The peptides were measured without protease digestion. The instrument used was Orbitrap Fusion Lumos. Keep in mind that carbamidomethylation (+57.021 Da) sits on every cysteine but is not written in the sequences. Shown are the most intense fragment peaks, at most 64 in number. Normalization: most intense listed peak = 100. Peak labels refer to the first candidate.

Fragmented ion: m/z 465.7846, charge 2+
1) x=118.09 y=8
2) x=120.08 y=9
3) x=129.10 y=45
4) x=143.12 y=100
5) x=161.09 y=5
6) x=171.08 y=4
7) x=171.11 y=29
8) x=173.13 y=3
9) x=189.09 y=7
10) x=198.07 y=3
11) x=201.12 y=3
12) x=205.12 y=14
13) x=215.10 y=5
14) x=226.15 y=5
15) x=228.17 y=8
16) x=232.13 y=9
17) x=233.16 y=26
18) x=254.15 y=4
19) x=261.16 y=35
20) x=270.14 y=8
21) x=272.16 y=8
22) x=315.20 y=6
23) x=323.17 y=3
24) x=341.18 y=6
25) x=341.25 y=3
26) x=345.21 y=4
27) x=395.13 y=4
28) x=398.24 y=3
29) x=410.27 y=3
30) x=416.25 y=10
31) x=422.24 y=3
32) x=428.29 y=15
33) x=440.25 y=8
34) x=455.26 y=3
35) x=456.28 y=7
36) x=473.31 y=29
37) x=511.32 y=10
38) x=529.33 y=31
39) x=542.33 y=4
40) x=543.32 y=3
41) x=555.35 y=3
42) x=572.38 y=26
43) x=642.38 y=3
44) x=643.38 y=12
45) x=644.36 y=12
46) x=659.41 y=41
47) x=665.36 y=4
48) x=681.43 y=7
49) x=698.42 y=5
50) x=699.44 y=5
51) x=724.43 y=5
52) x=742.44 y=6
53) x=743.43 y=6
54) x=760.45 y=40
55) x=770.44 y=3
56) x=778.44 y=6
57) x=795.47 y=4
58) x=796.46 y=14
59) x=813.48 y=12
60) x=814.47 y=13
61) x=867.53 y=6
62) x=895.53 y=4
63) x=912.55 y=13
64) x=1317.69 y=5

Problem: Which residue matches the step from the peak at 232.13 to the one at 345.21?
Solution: The gap equals 113.08 and corresponds to leucine or isoleucine (L/I), which has a residue mass of 113.08.

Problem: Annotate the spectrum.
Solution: [(143.12, "a2"), (659.41, "y6"), (760.45, "y7"), (171.11, "b2"), (473.31, "y4"), (572.38, "y5"), (428.29, "int(SVKI)"), (796.46, "b8-NH3"), (813.48, "b8"), (416.25, "int(TSVK)"), (232.13, "y2"), (440.25, "b5-H2O"), (272.16, "b3"), (228.17, "int(VK)"), (118.09, "y1"), (681.43, "b7-H2O"), (456.28, "y4-NH3"), (189.09, "int(TS)"), (742.44, "y7-H2O"), (743.43, "y7-NH3"), (315.20, "int(SVK)"), (341.18, "b4-H2O"), (699.44, "b7"), (215.10, "y2-NH3"), (161.09, "int(TS-CO)"), (795.47, "b8-H2O"), (171.08, "int(TS-H2O)"), (254.15, "b3-H2O"), (345.21, "y3"), (341.25, "int(VKI)"), (398.24, "b8-H2O 2+"), (642.38, "y6-NH3"), (555.35, "y5-NH3")]

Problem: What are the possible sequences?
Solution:
  GLTSVKINV, secure

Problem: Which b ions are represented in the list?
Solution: b2, b3, b7 and b8.

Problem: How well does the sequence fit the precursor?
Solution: Theoretical m/z 465.7846; mass error +0.1 ppm.